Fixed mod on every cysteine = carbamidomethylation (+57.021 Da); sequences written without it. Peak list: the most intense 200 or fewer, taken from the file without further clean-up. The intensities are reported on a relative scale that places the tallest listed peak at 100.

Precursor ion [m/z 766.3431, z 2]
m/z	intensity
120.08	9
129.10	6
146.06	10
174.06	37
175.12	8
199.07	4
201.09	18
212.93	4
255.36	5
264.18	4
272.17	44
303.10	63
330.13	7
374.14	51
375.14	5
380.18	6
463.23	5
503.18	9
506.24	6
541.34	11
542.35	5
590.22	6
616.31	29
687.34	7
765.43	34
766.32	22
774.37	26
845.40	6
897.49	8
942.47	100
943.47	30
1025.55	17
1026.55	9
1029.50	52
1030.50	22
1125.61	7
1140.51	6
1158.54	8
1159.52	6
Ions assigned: 175.12 = y1 +R, 272.17 = y2 +P, 616.31 = y6, 687.34 = y7 +A, 774.37 = y8 +S, 942.47 = y10 +PA, 1029.50 = y11 +S, 1158.54 = y12 +E, 174.06 = b1 +(ac)-M, 303.10 = b2 +E, 374.14 = b3 +A, 503.18 = b4 +E, 590.22 = b5 +S, 146.06 = a1, 201.09 = EA internal, 330.13 = EAE internal, 375.14 = b3 M+1, 943.47 = y10 M+1, 1030.50 = y11 M+1
Rank 1: (ac)-MEAESPASAGASEPR - 99%
PTMs: acetylation on the N-terminus
Formula: C61H98N18O26S
Calculated mass: 1530.6620 Da
Precursor error: +6.3 ppm
Explained intensity: 75%
Bonds covered: 10 of 14
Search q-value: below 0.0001
Source protein: Solute carrier family 35 member F2 (Slc35f2, Q7TML3)
Location: 1-15
Organism: Mus musculus
Observed mass: 1530.672 Da
Residues whose order the peaks leave open: P6-A7, G10-E13

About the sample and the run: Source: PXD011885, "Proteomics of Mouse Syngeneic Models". Taxonomy: Mus musculus. Proteolysis was carried out with trypsin. Instrument and fragmentation method: Q Exactive, HCD.